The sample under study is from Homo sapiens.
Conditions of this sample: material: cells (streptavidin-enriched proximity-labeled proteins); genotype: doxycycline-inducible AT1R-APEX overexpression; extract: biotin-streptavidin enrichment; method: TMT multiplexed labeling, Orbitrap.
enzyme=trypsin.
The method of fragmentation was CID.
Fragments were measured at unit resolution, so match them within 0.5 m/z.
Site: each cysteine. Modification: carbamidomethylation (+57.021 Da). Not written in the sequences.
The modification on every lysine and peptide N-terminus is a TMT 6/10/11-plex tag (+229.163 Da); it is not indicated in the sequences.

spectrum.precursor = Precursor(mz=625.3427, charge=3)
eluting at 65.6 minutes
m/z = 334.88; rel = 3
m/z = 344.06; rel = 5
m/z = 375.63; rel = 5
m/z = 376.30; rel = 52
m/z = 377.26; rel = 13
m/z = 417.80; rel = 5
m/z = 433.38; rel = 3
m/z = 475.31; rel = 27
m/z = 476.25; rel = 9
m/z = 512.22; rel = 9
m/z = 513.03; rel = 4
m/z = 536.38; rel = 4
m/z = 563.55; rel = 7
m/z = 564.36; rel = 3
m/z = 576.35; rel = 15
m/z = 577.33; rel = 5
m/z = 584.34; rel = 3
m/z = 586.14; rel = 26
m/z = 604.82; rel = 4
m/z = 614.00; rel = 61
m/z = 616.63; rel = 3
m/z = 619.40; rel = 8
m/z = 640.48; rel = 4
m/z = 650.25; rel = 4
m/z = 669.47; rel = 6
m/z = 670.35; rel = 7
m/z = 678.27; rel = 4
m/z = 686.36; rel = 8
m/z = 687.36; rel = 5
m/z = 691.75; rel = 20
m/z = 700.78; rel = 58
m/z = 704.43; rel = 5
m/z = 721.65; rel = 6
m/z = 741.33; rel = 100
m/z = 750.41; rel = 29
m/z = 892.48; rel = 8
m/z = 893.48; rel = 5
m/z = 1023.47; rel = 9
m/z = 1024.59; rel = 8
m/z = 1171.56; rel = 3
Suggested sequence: YEGVVDMFQTVK
Conf.: 99%
PTMs: only the fixed ones
Molecular formula: C80[13C]8H138N16[15N]2O24S
Monoisotopic mass: 1873.0061 Da
Error: +0.1 ppm
Intensity explained: 68%
Bond coverage: 8 of 11
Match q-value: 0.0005
Taxon: Homo sapiens
Order not shown by the fragments: E2-V4, V5-D6
Assignments: y1+ (376.30) | y1+ isotope (377.26) | y2+ (475.31) | y2+ isotope (476.25) | b7++ (512.22) | y3+ (576.35) | y3+ isotope (577.33) | b8++ (586.14) | prec-H2O+++ (619.40) | b4+ (678.27) | y4-H2O+ (686.36) | b10-H2O++ or b10-NH3++ (691.75) | b10++ (700.78) | y4+ (704.43) | y11++ (741.33) | b6+ (892.48) | b6+ isotope (893.48) | b7+ (1023.47)